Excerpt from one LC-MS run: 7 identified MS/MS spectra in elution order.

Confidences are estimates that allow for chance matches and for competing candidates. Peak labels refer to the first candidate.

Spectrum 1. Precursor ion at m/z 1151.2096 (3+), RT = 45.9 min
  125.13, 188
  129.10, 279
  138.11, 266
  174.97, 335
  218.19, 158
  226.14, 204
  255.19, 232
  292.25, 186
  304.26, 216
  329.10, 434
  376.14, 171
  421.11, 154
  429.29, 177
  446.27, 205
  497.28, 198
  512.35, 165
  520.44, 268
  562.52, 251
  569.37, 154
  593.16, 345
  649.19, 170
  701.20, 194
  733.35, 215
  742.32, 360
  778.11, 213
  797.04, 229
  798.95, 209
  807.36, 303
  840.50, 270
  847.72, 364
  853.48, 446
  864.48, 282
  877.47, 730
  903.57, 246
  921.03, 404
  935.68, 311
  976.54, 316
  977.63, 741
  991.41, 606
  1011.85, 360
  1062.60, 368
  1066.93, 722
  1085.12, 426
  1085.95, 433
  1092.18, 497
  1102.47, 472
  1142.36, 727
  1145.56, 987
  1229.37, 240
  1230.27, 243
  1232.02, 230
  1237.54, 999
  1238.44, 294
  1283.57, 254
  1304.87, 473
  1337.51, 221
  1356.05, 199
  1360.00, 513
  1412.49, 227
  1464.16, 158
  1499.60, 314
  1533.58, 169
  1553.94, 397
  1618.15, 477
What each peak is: [(129.10, "y1-H2O"), (218.19, "y2"), (226.14, "b2-H2O"), (429.29, "y4-NH3"), (446.27, "y4"), (649.19, "b11++"), (733.35, "y7"), (742.32, "b13++"), (778.11, "b20+++"), (807.36, "b14++"), (864.48, "b15++"), (877.47, "y9"), (903.57, "b8"), (977.63, "b17++"), (991.41, "y10"), (1085.12, "b19++"), (1142.36, "y21++"), (1145.56, "p-H2O+++"), (1283.57, "y12"), (1360.00, "b24++"), (1618.15, "b29++")]
Potential peptides: {"KDFAPSEKHEQADEDLLSQYENGSSTVVEAK": "99%"}

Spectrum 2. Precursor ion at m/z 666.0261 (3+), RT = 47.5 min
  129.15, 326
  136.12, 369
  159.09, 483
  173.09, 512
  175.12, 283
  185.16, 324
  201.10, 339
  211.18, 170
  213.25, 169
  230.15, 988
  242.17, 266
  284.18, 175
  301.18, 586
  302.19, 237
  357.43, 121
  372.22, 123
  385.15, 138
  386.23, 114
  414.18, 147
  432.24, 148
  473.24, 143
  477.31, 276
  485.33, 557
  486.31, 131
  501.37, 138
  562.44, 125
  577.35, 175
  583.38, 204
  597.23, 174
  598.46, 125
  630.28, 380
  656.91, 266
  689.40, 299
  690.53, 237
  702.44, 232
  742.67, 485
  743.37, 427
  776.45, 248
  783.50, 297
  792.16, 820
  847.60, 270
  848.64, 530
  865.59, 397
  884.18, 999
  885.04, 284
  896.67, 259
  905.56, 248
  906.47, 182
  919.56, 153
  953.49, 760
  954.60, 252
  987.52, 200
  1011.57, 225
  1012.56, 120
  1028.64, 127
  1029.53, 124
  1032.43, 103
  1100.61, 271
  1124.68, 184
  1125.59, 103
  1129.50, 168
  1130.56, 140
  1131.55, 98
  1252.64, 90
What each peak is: [(175.12, "y1"), (230.15, "b2"), (284.18, "b3-NH3"), (301.18, "b3"), (414.18, "b4"), (432.24, "y3"), (742.67, "y12++"), (783.50, "y6"), (792.16, "y13++"), (848.64, "y14++"), (884.18, "y15++"), (896.67, "y7"), (1011.57, "y8"), (1012.56, "y8 13C"), (1100.61, "b10"), (1124.68, "y9"), (1125.59, "y9 13C"), (1252.64, "y10")]
Potential peptides: {"TQAIVCQQLDLTHLKER": "90%"}

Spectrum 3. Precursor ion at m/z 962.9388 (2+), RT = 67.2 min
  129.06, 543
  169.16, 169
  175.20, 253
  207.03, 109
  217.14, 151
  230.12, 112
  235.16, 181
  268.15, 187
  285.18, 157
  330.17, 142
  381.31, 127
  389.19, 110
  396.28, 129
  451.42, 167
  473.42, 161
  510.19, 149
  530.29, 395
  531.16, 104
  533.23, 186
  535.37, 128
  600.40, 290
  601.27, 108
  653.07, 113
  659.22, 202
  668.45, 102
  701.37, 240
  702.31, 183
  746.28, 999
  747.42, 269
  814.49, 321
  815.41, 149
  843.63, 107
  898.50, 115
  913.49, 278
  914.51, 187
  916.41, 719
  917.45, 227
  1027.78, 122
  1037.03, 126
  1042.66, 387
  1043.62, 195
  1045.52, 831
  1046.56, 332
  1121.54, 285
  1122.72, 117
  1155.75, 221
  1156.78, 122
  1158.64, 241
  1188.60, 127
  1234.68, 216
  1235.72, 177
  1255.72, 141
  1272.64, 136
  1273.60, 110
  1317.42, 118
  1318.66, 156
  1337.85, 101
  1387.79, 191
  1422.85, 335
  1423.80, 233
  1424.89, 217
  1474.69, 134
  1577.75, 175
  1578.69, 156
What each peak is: [(175.20, "y1"), (207.03, "a2"), (217.14, "b2-H2O"), (235.16, "b2"), (330.17, "b3-H2O"), (451.42, "b4"), (473.42, "y4"), (510.19, "a5"), (530.29, "y5"), (531.16, "y5 13C"), (653.07, "b6"), (659.22, "y6"), (746.28, "y7"), (747.42, "y7 13C"), (898.50, "y9-H2O"), (916.41, "y9"), (917.45, "y9 13C"), (1045.52, "y10"), (1046.56, "y10 13C"), (1158.64, "y11"), (1272.64, "y12"), (1273.60, "y12 13C"), (1387.79, "y13"), (1474.69, "y14"), (1577.75, "y15"), (1578.69, "y15 13C")]
Potential peptides: {"FSLCSDNLEGISEGPSNR": "90%"}

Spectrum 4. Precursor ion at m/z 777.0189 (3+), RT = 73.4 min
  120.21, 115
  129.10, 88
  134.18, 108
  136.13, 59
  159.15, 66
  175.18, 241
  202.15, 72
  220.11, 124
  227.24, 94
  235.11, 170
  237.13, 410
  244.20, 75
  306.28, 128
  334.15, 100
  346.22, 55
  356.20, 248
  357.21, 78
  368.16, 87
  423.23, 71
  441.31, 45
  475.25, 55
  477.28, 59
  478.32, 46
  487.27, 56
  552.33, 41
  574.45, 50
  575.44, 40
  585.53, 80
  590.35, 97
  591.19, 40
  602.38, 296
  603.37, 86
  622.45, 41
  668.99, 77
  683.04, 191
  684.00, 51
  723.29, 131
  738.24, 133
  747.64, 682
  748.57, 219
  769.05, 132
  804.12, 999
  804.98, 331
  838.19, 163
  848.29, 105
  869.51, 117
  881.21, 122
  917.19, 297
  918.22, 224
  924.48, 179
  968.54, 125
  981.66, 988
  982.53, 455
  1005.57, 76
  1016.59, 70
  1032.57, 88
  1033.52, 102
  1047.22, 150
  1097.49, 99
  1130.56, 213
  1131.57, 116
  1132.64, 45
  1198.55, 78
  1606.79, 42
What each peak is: [(120.21, "imm(F)"), (129.10, "a1"), (134.18, "y1"), (237.13, "y2"), (368.16, "y3"), (475.25, "a4"), (574.45, "a5"), (602.38, "b5"), (603.37, "b5 13C"), (683.04, "b12++"), (723.29, "y6"), (747.64, "b13++"), (804.12, "b14++"), (869.51, "b8"), (917.19, "b16++"), (981.66, "b17++"), (1016.59, "b9"), (1047.22, "b18++"), (1130.56, "b10"), (1131.57, "b10 13C"), (1606.79, "b14")]
Potential peptides: {"RQMSVPGIFNPHEIPEEMCD": "90%"}

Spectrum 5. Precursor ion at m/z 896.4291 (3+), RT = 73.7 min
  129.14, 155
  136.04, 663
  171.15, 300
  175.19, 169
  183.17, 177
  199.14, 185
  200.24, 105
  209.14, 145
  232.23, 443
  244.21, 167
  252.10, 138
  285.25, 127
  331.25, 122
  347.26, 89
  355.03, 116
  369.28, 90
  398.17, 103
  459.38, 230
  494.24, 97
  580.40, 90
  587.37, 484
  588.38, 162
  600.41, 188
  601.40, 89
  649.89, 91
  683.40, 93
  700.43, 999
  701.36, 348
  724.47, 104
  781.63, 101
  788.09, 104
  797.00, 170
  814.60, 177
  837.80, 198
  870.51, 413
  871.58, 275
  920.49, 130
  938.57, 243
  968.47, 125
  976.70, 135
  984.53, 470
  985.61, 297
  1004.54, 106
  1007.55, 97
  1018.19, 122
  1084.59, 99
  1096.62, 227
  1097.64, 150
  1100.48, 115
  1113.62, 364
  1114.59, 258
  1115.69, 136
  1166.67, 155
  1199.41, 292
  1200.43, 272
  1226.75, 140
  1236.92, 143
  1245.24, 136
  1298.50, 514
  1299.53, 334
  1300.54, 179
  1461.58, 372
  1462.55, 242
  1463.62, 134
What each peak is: [(136.04, "imm(Y)"), (171.15, "a2"), (175.19, "y1"), (199.14, "b2"), (232.23, "y2"), (331.25, "y3"), (459.38, "y4"), (587.37, "y5"), (588.38, "y5 13C"), (600.41, "b11++"), (649.89, "b12++"), (683.40, "y6-NH3"), (700.43, "y6"), (701.36, "y6 13C"), (788.09, "b14++"), (837.80, "y15++"), (870.51, "y8"), (871.58, "y8 13C"), (984.53, "y9"), (985.61, "y9 13C"), (1096.62, "y10-NH3"), (1097.64, "y10-NH3 13C"), (1113.62, "y10"), (1114.59, "y10 13C"), (1199.41, "b11"), (1200.43, "b11 13C"), (1226.75, "y11"), (1245.24, "y22++"), (1298.50, "b12"), (1299.53, "b12 13C"), (1461.58, "b13"), (1462.55, "b13 13C")]
Potential peptides: {"VVNDDCTHEADVYIENGIIQQVGR": "90%"}

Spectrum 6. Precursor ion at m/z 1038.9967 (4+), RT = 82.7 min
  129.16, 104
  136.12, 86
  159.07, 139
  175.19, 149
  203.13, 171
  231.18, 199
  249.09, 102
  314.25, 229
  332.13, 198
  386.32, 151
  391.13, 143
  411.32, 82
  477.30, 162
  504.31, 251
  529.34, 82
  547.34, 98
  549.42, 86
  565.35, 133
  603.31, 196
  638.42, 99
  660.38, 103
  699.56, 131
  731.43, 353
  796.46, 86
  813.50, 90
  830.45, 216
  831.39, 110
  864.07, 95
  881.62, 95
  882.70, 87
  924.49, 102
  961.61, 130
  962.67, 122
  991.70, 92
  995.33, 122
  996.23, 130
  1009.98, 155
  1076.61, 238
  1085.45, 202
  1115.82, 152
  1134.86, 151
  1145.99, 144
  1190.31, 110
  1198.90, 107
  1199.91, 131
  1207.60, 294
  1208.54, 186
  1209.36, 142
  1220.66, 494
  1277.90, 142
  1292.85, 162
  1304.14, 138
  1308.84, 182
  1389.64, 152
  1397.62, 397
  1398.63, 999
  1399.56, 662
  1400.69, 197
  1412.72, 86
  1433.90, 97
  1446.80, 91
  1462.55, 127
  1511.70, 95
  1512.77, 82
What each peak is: [(136.12, "imm(Y)"), (159.07, "imm(W)"), (175.19, "y1"), (203.13, "a2"), (231.18, "b2"), (314.25, "b3-H2O"), (332.13, "b3"), (391.13, "y3"), (477.30, "b4-H2O"), (504.31, "y4"), (603.31, "y5"), (731.43, "y6"), (813.50, "y7-NH3"), (830.45, "y7"), (831.39, "y7 13C"), (961.61, "y8"), (1076.61, "y9"), (1220.66, "y32+++"), (1389.64, "y24++ or b25++"), (1462.55, "y25++")]
Potential peptides: {"TETYPQGQPVKFPANANSTKEEVEMNWDMVQVLSER": "90%"}

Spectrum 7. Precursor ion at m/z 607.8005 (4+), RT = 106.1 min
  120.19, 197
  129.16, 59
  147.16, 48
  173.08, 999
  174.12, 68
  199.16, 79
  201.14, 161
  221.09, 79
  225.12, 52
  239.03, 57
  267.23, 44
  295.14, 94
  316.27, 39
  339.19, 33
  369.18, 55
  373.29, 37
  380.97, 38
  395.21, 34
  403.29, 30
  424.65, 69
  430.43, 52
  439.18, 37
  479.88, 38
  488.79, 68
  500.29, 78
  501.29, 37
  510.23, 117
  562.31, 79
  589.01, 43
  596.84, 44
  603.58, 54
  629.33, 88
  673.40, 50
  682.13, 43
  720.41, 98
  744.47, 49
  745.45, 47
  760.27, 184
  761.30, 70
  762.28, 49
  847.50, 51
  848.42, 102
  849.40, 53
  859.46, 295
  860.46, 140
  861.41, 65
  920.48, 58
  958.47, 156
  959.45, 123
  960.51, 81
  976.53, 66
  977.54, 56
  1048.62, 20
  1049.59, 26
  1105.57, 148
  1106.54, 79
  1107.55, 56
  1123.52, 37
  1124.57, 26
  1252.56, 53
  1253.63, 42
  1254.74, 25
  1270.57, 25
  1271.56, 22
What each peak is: [(120.19, "imm(F)"), (129.16, "y1-H2O"), (147.16, "y1"), (173.08, "a2"), (201.14, "b2"), (316.27, "b3"), (369.18, "b4-H2O"), (479.88, "y8++"), (500.29, "y4"), (589.01, "b11++"), (629.33, "y5"), (760.27, "y6"), (761.30, "y6 13C"), (859.46, "y7"), (860.46, "y7 13C"), (920.48, "b9"), (958.47, "y8"), (1105.57, "y9"), (1106.54, "y9 13C"), (1252.56, "y10"), (1253.63, "y10 13C")]
Potential peptides: {"SLDADHAPLQQFFVVMEHCLK": "90%"}

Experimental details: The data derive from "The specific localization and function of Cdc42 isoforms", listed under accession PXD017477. The specimen is from Homo sapiens. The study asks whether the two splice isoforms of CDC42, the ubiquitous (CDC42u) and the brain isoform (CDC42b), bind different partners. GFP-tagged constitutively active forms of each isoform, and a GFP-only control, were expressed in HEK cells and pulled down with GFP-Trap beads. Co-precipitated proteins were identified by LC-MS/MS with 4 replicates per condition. Sample details: strain: HEK; material: cell lysate; extract: GFP-Trap immunoprecipitation, on-bead trypsin/LysC digest; time: 2 days after transfection. Digestion protease: trypsin. Instrument and fragmentation method: Orbitrap Fusion, HCD. Fragment m/z values are accurate only to about 0.5.